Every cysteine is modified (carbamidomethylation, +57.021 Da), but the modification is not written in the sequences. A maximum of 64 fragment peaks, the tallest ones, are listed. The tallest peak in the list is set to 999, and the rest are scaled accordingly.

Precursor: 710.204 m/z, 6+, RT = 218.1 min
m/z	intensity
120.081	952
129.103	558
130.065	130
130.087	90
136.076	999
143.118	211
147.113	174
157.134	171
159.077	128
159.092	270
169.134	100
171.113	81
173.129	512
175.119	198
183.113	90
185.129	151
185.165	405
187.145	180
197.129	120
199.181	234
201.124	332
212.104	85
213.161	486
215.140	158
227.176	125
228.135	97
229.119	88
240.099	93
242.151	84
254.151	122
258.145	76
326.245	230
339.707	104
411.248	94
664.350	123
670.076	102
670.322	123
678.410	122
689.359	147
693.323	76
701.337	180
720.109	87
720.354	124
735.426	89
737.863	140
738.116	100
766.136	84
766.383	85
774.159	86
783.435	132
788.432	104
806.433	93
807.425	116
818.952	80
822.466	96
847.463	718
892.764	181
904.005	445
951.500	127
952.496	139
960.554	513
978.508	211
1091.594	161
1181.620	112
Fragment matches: none
Likeliest peptide: no confident match
Neutral mass: 4255.180 Da

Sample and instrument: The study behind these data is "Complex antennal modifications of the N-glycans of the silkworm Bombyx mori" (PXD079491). Derived from Bombyx mori. Digestion protease: trypsin. For these measurements the instrument was Q Exactive HF and fragmentation was done by HCD.